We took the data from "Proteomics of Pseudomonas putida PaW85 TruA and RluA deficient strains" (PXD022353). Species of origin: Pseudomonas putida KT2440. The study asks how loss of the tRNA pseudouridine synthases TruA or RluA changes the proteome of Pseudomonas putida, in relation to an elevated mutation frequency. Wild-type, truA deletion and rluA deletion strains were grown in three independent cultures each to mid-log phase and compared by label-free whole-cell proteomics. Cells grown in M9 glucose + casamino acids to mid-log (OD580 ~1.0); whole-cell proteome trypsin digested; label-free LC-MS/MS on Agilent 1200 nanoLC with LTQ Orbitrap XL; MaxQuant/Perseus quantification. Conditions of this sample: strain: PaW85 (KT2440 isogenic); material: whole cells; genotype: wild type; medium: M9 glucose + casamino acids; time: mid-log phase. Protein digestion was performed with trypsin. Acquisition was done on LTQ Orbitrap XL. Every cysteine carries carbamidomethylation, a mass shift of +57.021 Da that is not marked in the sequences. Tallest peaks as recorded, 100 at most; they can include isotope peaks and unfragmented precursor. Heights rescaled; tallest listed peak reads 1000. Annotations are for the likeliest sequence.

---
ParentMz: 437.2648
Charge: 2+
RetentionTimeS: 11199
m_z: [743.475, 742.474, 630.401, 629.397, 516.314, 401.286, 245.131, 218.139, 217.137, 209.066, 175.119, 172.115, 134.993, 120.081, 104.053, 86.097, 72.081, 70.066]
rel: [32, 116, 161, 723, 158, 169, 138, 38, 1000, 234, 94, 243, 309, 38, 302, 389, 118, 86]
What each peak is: 175.119: y1 | 401.286: y3 | 516.314: y4 | 629.397: y5 | 742.474: y6 | 245.131: b2 | 217.137: a2 | 86.097: imm L/I | 104.053: imm M | 218.139: a2 iso1 | 630.401: y5 iso1 | 743.475: y6 iso1
Shortlist: {"MILDLLR": "85%", "MIIDLLR": "15%"}
The I/L forms fit the peaks equally well.
Explained intensity: 76% | Bonds covered: 5 of 6 | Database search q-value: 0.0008 | Protein's organism: Pseudomonas putida | Stretches of unproven order: none